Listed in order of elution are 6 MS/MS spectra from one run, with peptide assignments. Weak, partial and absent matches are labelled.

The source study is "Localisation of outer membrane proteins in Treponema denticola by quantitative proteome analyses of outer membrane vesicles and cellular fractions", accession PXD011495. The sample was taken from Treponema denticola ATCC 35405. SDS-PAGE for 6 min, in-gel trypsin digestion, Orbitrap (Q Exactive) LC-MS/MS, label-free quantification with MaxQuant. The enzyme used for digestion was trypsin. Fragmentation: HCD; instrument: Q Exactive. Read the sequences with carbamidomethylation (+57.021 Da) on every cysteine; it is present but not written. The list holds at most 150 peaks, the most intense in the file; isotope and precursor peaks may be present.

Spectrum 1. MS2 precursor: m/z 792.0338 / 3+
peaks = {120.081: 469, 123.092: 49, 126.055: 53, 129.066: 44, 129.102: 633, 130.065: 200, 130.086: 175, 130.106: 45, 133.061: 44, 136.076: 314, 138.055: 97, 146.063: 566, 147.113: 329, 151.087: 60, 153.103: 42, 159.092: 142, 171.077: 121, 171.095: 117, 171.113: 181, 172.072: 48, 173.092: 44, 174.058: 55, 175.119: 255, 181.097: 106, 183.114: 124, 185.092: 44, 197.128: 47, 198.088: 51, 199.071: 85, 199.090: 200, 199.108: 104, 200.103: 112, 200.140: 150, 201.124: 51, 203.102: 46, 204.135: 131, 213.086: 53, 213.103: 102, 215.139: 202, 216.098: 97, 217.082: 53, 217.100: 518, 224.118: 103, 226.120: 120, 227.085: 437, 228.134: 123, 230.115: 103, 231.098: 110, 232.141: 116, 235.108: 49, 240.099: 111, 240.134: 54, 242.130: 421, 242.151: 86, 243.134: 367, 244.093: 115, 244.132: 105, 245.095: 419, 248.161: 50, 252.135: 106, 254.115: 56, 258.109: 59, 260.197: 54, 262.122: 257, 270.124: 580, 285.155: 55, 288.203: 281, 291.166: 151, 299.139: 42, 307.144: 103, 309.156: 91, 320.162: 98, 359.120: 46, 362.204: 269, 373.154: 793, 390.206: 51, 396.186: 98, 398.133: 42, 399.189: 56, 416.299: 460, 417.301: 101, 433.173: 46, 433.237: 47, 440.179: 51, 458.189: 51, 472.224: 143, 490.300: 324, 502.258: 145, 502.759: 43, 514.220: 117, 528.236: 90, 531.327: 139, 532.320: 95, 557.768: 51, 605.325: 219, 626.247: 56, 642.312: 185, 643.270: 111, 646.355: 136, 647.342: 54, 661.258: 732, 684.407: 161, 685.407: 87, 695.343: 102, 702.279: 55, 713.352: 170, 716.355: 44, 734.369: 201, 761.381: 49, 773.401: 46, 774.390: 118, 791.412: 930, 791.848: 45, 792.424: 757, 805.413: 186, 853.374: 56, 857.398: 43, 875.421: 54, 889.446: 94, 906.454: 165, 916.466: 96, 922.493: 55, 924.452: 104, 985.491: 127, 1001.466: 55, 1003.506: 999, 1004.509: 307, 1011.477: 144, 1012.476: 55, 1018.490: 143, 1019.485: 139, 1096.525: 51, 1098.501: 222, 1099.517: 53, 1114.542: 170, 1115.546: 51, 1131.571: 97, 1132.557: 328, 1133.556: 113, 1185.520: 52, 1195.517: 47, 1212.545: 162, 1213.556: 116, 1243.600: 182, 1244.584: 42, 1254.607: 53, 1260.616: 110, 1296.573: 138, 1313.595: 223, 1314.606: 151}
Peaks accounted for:
y10	1003.506
b3	373.154
y1-H2O	129.102
a1	146.063
a2	217.100
b2-H2O	227.085
b2	245.095
y1	147.113
y11	1132.557
y5	490.300
y10 13C	1004.509
y4	362.204
y6	605.325
y7	734.369
y8	805.413
internal PTAEDK	642.312
y1-NH3	130.086
y11-H2O	1114.542
y9	906.454
y3	291.166
y10++	502.258
b4	472.224
y2	204.135
y10-H2O	985.491
y11 13C	1133.556
y12	1260.616
internal ASG	216.098
internal EPTA	399.189
b6	702.279
y19++	1001.466
b1	174.058
internal GNL	285.155
y11-H2O++	557.768
internal QVDD	458.189
internal ASG-H2O	198.088
y11-H2O 13C	1115.546
internal DDQ	359.120
y1-H2O 13C	130.106
y7-H2O	716.355
y4-NH3++	173.092
y10++ 13C	502.759
Suggested sequence: [Acetyl]-MAQVDDQGNLQEPTAEDKASGK, probability 90%
From protein: Flagellar filament outer layer protein (flaA, Q73M00) | Protein positions: 145-166 | Species: Treponema denticola | Neutral mass: 2373.080 Da

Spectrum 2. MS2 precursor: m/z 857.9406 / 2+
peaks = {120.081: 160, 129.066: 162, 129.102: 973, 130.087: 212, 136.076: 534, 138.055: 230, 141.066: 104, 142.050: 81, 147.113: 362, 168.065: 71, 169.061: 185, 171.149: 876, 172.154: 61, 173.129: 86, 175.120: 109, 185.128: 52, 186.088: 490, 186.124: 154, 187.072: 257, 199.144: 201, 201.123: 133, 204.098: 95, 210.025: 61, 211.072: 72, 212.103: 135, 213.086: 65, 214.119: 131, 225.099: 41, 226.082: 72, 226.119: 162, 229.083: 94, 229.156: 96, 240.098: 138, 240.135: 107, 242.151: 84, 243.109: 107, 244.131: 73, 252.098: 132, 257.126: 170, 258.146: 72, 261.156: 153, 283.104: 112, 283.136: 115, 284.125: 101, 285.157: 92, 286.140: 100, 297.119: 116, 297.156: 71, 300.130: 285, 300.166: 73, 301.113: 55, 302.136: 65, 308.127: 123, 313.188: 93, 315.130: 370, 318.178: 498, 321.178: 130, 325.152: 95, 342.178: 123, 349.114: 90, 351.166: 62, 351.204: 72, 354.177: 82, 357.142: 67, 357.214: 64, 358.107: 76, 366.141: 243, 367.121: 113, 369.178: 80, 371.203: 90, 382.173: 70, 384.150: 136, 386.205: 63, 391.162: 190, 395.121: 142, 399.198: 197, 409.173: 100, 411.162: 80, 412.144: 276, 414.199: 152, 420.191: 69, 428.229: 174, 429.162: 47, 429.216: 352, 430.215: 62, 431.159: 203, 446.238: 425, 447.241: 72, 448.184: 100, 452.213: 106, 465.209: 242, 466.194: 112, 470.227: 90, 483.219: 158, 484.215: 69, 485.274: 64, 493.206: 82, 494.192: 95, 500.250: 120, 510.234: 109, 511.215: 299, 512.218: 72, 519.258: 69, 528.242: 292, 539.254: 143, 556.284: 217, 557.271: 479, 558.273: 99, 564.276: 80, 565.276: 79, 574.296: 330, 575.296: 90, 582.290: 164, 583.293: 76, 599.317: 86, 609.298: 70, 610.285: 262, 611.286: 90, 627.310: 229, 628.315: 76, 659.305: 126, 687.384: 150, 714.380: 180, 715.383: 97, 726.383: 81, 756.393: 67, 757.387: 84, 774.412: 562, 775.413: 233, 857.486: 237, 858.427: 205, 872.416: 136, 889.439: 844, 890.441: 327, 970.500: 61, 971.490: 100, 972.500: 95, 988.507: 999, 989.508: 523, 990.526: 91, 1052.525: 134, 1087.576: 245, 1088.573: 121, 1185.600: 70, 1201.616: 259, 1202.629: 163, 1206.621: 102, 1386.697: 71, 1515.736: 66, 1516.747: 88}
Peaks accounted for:
y9	988.507
y1-H2O	129.102
a2	171.149
y8	889.439
y7	774.412
y9 13C	989.508
y3	318.178
y5-NH3	557.271
y4	446.238
internal EGQ	315.130
y1	147.113
y5	574.296
y8 13C	890.441
internal GQN	300.130
b6-NH3	610.285
y11	1201.616
y10	1087.576
y7 13C	775.413
b6	627.310
y1-NH3	130.087
b2	199.144
internal GQNV	399.198
y4-H2O	428.229
y11 13C	1202.629
y2	261.156
internal VEGQ	414.199
y6	687.384
y8-NH3	872.416
internal QNV	342.178
y10 13C	1088.573
internal EGQ-H2O	297.119
internal VDS-H2O	284.125
internal VEG	286.140
y9-NH3	971.490
y5-NH3 13C	558.273
y9-NH3 13C	972.500
internal NVV	313.188
y5 13C	575.296
b6-NH3 13C	611.286
y14 13C	1516.747
a6	599.317
y7-NH3	757.387
b7	726.383
b6 13C	628.315
y2-NH3	244.131
y3-H2O	300.166
y4 13C	447.241
y13	1386.697
b6-H2O	609.298
y14	1515.736
internal VDS	302.136
a2 13C	172.154
y9-H2O	970.500
Suggested sequence: VVEGQNVVDSIQQGNK via the M+1 peak, probability 90%
From protein: peptidylprolyl isomerase (TDE_2391, Q73JM6) | Protein positions: 140-155 | Species: Treponema denticola | Neutral mass: 1713.867 Da (M+1 peak)

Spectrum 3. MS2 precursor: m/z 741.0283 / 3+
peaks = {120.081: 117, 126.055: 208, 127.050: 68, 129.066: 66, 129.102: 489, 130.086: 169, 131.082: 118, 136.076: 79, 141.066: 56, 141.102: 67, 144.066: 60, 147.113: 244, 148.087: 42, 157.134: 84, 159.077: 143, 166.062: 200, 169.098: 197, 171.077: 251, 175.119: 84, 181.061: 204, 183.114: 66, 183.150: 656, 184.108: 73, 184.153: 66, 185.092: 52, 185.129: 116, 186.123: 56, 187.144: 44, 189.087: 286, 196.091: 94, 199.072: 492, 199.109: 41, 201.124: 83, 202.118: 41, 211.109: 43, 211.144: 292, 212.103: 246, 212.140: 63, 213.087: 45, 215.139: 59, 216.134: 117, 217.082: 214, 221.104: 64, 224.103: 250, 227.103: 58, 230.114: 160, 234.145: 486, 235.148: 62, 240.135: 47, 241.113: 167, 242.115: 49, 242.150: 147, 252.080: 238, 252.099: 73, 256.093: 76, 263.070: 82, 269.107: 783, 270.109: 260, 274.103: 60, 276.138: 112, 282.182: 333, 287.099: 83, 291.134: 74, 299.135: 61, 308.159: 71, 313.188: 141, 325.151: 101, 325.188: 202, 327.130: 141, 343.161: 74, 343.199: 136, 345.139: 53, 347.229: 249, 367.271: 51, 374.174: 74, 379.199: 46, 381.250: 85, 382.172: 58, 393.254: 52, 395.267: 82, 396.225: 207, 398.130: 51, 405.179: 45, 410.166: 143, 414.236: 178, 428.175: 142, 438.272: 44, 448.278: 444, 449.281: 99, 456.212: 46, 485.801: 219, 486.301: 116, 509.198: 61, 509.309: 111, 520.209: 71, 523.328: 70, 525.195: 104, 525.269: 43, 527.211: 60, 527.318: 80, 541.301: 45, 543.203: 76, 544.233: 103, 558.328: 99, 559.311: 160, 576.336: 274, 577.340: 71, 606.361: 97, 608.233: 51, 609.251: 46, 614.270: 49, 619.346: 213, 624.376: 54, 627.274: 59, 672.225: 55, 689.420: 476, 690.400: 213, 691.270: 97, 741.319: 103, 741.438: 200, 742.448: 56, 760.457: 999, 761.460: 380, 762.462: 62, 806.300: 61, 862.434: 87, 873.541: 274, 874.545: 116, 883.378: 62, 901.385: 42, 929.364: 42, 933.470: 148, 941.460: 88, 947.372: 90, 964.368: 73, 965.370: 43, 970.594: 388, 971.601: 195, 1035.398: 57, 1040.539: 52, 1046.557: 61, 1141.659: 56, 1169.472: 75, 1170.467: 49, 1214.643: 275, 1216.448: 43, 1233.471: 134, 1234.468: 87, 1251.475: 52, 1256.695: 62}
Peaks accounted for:
y7	760.457
b2-H2O	199.072
y1-H2O	129.102
y2	234.145
y6	689.420
y4	448.278
y9	970.594
y7 13C	761.460
internal PLA	282.182
a2	189.087
y8	873.541
y5	576.336
y3	347.229
internal AGT-H2O	212.103
y1	147.113
y9++	485.801
b2	217.082
internal NPLA	396.225
internal NPL	325.188
y9 13C	971.601
internal ALQT	414.236
y1-NH3	130.086
y5-NH3	559.311
internal AGT	230.114
b8-NH3++	410.166
b5-H2O	428.175
internal ALQ	313.188
b4-H2O	327.130
internal LQT	343.199
b12-H2O	1233.471
y2-H2O	216.134
y8 13C	874.545
y9++ 13C	486.301
y4 13C	449.281
y5-H2O	558.328
b9-H2O	947.372
b12-H2O 13C	1234.468
internal N[Deamidated]GN	287.099
internal PLAL	395.267
b6-H2O	543.203
internal GTD-H2O	256.093
internal DM[Oxidation]KE	520.209
y5 13C	577.340
internal PLALQ	523.328
y7 13C2	762.462
y12	1256.695
y2 13C	235.148
internal GTD	274.103
y11	1141.659
internal PLALQT	624.376
b4	345.139
b12	1251.475
internal M[Oxidation]KE	405.179
b9-CH4SO	901.385
Suggested sequence: ESAGTDM[Oxidation]KEN[Deamidated]GNPLALQTLSK, probability 75%; ESAGTDM[Oxidation]KENGN[Deamidated]PLALQTLSK, probability 15%
From protein: Lipoprotein (TDE_0186, Q73RA5) | Protein positions: 145-165 | Species: Treponema denticola | Neutral mass: 2220.063 Da

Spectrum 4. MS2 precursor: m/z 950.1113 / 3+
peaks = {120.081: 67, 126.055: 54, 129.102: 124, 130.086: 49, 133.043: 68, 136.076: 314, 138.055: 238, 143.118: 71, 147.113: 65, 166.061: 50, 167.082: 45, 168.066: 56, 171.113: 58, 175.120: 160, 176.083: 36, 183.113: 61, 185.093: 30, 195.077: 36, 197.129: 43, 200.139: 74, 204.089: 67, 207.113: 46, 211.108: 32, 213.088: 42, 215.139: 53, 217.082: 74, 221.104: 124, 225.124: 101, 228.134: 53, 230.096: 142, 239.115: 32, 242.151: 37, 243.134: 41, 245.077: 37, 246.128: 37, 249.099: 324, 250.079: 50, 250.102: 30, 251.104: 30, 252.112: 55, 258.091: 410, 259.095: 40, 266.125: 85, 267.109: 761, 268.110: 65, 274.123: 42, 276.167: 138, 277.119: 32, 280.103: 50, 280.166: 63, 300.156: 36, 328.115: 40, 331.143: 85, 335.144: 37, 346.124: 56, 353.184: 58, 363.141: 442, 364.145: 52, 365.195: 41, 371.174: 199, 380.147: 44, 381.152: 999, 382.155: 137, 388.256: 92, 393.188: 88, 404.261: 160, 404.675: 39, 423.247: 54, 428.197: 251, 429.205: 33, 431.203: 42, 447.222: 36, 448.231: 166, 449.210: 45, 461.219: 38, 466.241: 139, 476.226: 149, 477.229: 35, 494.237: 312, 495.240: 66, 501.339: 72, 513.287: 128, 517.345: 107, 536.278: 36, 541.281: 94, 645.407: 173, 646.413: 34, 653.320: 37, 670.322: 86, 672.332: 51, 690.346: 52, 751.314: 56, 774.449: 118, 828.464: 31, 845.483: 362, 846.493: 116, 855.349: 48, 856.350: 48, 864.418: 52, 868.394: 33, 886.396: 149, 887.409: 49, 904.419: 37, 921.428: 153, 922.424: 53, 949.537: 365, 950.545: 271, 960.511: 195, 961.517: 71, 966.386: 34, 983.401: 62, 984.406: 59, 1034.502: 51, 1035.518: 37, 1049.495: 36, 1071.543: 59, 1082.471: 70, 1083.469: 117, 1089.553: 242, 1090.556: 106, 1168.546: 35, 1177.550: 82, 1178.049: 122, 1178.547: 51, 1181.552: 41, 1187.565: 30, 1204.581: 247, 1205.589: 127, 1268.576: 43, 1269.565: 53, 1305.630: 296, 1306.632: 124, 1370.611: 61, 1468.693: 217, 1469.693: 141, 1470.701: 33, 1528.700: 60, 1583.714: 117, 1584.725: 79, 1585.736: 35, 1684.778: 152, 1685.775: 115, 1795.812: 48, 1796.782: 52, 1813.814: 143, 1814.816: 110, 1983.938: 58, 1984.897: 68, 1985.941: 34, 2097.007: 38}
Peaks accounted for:
b3	381.152
b2	267.109
b3-H2O	363.141
internal PC	258.091
y7	845.483
b2-H2O	249.099
Imm-Y	136.076
b4	494.237
y11	1305.630
internal PCLG	428.197
y10	1204.581
y9	1089.553
y12	1468.693
internal IPC	371.174
y8	960.511
y5	645.407
y3	404.261
y1	175.120
b8	921.428
y14	1684.778
b4-H2O	476.226
y15	1813.814
internal PC-CO	230.096
y12 13C	1469.693
a4	466.241
y2	276.167
b3 13C	382.155
y10 13C	1205.589
y11 13C	1306.632
y20++ 13C	1178.049
y6	774.449
y13	1583.714
y7 13C	846.493
y14 13C	1685.775
y15 13C	1814.816
y4	517.345
y9 13C	1090.556
internal IE-H2O	225.124
internal PCLGI	541.281
internal PCLGIE	670.322
internal CLG	331.143
y20++	1177.550
y13 13C	1584.725
internal TD	217.082
internal NI-CO	200.139
y8 13C	961.517
internal LG-CO	143.118
Imm-C(cam)	133.043
b4 13C	495.240
b2 13C	268.110
y9-H2O	1071.543
internal LG	171.113
y17	1983.938
internal ETD	346.124
b6	751.314
internal HN	252.112
y7++	423.247
internal IE-CO	215.139
b8 13C	922.424
internal NI	228.134
b3-H2O 13C	364.145
y15-NH3	1796.782
y20++ 13C2	1178.547
b9	1034.502
y15-H2O	1795.812
internal TDY	380.147
internal CL	274.123
internal HNI	365.195
internal IE	243.134
internal ETD-H2O	328.115
internal PC 13C	259.095
y18	2097.007
b8++	461.219
internal DE	245.077
internal CL-CO	246.128
internal QL	242.151
y11++	653.320
y9-H2O++	536.278
internal GIE	300.156
b4-H2O 13C	477.229
y13 13C2	1585.736
y20-H2O++	1168.546
y5 13C	646.413
y12 13C2	1470.701
internal PCLG 13C	429.205
a2	239.115
y7-NH3	828.464
y10-NH3	1187.565
b2-H2O 13C	250.102
Suggested sequence: EHNIPCLGIETDYTDEDAEQLKTR via the M+1 peak, probability 99%
From protein: (R)-2-hydroxyglutaryl-CoA dehydratase, beta subunit, putative (TDE_0389, Q73QQ4) | Protein positions: 380-403 | Species: Treponema denticola | Neutral mass: 2847.312 Da (M+1 peak)

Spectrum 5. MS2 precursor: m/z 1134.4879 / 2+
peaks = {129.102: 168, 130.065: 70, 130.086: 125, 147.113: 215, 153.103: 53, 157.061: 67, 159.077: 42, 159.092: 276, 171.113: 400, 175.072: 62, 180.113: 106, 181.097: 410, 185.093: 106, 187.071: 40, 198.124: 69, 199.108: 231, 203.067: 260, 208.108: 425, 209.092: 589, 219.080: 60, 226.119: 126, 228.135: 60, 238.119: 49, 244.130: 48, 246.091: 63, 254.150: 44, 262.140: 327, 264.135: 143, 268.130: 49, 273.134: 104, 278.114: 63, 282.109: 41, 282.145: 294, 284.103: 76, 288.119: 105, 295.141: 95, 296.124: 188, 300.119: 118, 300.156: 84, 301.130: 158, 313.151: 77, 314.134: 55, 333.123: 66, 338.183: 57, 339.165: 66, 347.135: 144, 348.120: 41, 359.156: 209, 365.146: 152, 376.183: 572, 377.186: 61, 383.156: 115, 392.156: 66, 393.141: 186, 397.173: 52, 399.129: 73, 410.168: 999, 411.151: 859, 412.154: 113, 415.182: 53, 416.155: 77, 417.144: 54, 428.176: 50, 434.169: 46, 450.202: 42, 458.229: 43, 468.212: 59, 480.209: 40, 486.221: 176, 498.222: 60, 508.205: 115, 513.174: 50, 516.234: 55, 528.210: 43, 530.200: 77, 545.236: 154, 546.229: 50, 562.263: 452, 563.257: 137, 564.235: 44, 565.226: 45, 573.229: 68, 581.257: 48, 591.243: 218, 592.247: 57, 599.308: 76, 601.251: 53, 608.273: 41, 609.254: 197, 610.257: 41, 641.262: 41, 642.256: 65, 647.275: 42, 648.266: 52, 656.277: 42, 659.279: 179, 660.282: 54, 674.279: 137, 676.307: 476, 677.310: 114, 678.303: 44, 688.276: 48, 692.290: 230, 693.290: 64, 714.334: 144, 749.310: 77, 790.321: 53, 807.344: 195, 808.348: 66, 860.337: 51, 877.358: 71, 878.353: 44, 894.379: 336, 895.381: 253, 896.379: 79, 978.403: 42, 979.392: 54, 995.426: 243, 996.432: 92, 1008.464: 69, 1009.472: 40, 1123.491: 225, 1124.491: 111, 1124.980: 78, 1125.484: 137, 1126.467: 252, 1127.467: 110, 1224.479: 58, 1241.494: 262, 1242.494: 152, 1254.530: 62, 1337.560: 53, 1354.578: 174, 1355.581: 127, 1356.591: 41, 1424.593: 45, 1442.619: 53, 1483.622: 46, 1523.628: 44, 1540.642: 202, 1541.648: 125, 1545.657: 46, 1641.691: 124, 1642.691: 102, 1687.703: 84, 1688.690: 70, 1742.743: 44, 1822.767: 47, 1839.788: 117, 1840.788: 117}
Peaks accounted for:
b4-H2O	410.168
b4-NH3	411.151
b2-NH3	209.092
y3	376.183
y5	676.307
y4	562.263
b2-H2O	208.108
internal PT-H2O	181.097
internal PT-CO	171.113
y7	894.379
y2	262.140
internal PTT-H2O	282.145
Imm-W	159.092
y10	1241.494
internal SD	203.067
y7 13C	895.381
y9	1126.467
y8	995.426
internal PT	199.108
b11-H2O	1123.491
y1	147.113
y3-NH3	359.156
y13	1540.642
b6-NH3	609.254
y6	807.344
b3-NH3	296.124
y5-NH3	659.279
internal PTTGE	486.221
y11	1354.578
y1-H2O	129.102
internal NW	301.130
y4-NH3	545.236
y10 13C	1242.494
y11 13C	1355.581
b2	226.119
y1-NH3	130.086
y13 13C	1541.648
y14	1641.691
internal PSD	300.119
y16 13C	1840.788
y16	1839.788
b5-NH3	508.205
y5 13C	677.310
b4-NH3 13C	412.154
b11-H2O 13C	1124.491
y9 13C	1127.467
internal PS	185.093
internal TGE	288.119
internal NW-CO	273.134
y14 13C	1642.691
b3-H2O	295.141
y8 13C	996.432
b16-H2O	1687.703
internal PTT	300.156
y7 13C2	896.379
b3	313.151
internal WND	416.155
internal NWND	530.200
internal PTTGEI	599.308
y7-NH3	877.358
a2	198.124
b10-H2O	1008.464
internal SMN	333.123
y6 13C	808.348
internal MN	246.091
internal SD-CO	175.072
b12-H2O	1254.530
y3 13C	377.186
internal SM	219.080
internal PSDPT	498.222
y10-NH3	1224.479
internal DPT	314.134
y5-NH3 13C	660.282
y6-NH3	790.321
internal DPTT	415.182
y11-NH3	1337.560
b14-H2O	1442.619
internal PSDP	397.173
b4	428.176
y2-H2O	244.130
y16-NH3	1822.767
internal TSMN	434.169
y12	1483.622
y7-NH3 13C	878.353
y13-NH3	1523.628
y15	1742.743
internal TG	159.077
y8-NH3	978.403
b6-NH3 13C	610.257
internal PSD-H2O	282.109
b6-H2O	608.273
y11 13C2	1356.591
internal GE	187.071
b10-H2O 13C	1009.472
Suggested sequence: QPSDPTTGEIDMTSMNWNDK via the M+1 peak, probability 99%
From protein: Galactose/glucose-binding lipoprotein (mglB, Q73KK1) | Protein positions: 46-65 | Species: Treponema denticola | Neutral mass: 2266.961 Da (M+1 peak)

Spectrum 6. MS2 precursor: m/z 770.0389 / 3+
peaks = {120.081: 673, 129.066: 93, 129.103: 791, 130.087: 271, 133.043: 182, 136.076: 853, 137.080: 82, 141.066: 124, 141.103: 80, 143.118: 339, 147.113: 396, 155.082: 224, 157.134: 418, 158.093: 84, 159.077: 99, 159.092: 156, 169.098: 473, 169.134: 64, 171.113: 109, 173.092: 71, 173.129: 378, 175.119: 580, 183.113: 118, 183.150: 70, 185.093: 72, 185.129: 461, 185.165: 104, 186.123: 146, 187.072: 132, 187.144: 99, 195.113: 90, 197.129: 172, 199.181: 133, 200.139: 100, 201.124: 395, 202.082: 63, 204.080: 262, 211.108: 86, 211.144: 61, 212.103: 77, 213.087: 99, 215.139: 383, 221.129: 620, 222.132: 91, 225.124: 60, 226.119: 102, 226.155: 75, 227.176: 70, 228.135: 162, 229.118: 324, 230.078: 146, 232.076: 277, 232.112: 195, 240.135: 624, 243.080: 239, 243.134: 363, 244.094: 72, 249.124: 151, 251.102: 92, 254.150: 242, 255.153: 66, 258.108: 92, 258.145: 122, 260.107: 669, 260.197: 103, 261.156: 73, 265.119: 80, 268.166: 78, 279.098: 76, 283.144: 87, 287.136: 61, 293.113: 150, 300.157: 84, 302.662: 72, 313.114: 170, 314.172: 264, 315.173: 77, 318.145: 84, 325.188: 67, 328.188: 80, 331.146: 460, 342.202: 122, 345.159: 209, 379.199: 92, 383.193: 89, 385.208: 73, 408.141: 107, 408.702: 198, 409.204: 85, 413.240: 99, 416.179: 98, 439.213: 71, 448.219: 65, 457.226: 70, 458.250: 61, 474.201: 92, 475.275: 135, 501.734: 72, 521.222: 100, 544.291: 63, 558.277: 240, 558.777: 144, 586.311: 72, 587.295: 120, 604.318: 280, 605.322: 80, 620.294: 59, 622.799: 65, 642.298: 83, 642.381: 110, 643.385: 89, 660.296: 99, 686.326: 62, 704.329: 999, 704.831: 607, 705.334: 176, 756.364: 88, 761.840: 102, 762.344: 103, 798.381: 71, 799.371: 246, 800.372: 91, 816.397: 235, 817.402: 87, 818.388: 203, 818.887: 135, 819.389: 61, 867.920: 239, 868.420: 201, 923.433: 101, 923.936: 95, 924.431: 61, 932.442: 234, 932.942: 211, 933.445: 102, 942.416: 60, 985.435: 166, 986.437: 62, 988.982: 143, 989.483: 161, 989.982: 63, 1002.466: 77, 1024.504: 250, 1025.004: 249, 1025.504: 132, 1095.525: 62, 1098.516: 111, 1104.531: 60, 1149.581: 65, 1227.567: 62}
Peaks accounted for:
y12++	704.329
Imm-Y	136.076
b2	260.107
y12++ 13C	704.831
y1	175.119
b3	331.146
y5	604.318
internal AIE	314.172
y18++	1024.504
y18++ 13C	1025.004
y7-NH3	799.371
y10++	558.277
y15++	867.920
y7	816.397
y16++	932.442
y16++ 13C	932.942
internal CAI	345.159
y14++	818.388
y15++ 13C	868.420
y7++	408.702
a2	232.112
Imm-C(cam)	133.043
y12++ 13C2	705.334
y9-NH3	985.435
y17++ 13C	989.483
y10++ 13C	558.777
y17++	988.982
y14++ 13C	818.887
y4	475.275
y18++ 13C2	1025.504
internal IEV	342.202
y5-NH3	587.295
y10-NH3	1098.516
internal DYE	408.141
y13++ 13C	762.344
y13++	761.840
y16++ 13C2	933.445
y16-H2O++	923.433
internal LDYE	521.222
internal AIEV	413.240
y16-H2O++ 13C	923.936
internal CAIE	474.201
y7-NH3 13C	800.372
y7 13C	817.402
y7++ 13C	409.204
y1-NH3	158.093
internal ELG	300.157
Imm-Y 13C	137.080
y5 13C	605.322
internal VLD	328.188
y9	1002.466
internal AIE 13C	315.173
y9++	501.734
y5++	302.662
y5-H2O	586.311
y7-H2O	798.381
y11++	622.799
y17++ 13C2	989.982
y9-NH3 13C	986.437
y11-NH3	1227.567
y14++ 13C2	819.389
y4-NH3	458.250
y16-H2O++ 13C2	924.431
Suggested sequence: VCAIEVLDYELGEPDESGRR via the M+1 peak, probability 99%
From protein: Glutamate synthase (NADPH), homotetrameric (gltA, Q73QN6) | Protein positions: 393-412 | Species: Treponema denticola | Neutral mass: 2307.095 Da (M+1 peak)